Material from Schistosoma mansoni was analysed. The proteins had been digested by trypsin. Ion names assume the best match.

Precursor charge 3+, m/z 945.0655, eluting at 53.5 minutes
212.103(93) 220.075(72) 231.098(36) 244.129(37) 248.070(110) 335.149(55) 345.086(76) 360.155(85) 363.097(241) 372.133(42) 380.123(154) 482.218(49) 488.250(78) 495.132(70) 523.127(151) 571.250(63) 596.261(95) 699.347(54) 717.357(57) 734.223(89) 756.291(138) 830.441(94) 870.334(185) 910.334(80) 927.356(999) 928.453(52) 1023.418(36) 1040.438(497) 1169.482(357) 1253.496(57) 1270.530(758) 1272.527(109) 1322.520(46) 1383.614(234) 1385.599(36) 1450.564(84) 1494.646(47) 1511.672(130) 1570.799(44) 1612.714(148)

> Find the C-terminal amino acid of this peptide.
That is arginine (R).

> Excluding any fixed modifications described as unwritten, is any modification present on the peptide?
Yes, as follows: carbamidomethylation on C1, carbamidomethylation on C4, carbamidomethylation on C19 and carbamidomethylation on C22.

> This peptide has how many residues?
23 amino acid residues.

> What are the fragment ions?
int(PN) 212.10
a(2) 220.08
int(TE) 231.10
int(DK) 244.13
b(2) 248.07
y(2) 335.15
b(3)-H2O 345.09
int(PFD) 360.16
b(3) 363.10
int(C[+57.0215]PN) 372.13
y(3) 482.22
int(PFDK) 488.25
a(4) 495.13
b(4) 523.13
int(PNPFD) 571.25
y(4) 596.26
int(PNPFDK) 699.35
int(PFDKTQ) 717.36
b(6) 734.22
y(5) 756.29
y(6) 870.33
y(7)-NH3 910.33
y(7) 927.36
y(8)-NH3 1023.42
y(8) 1040.44
y(9) 1169.48
y(10)-NH3 1253.50
y(10) 1270.53
b(11) 1322.52
y(11) 1383.61
b(12) 1450.56
y(12)-NH3 1494.65
y(12) 1511.67
y(13) 1612.71

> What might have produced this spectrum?
C[+57.0215]SDC[+57.0215]PNPFDKTQITELGNC[+57.0215]NFC[+57.0215]R
Chance of being right: 99%
Also possible: -

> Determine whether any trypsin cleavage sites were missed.
Missed cleavages: 1; C-terminal to K10.

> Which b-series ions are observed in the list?
b2, b3, b4, b6, b11 and b12.

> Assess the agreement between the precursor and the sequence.
Calculation gives m/z 945.0647, hence an error of +0.8 ppm.

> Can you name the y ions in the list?
y2, y3, y4, y5, y6, y7, y8, y9, y10, y11, y12 and y13.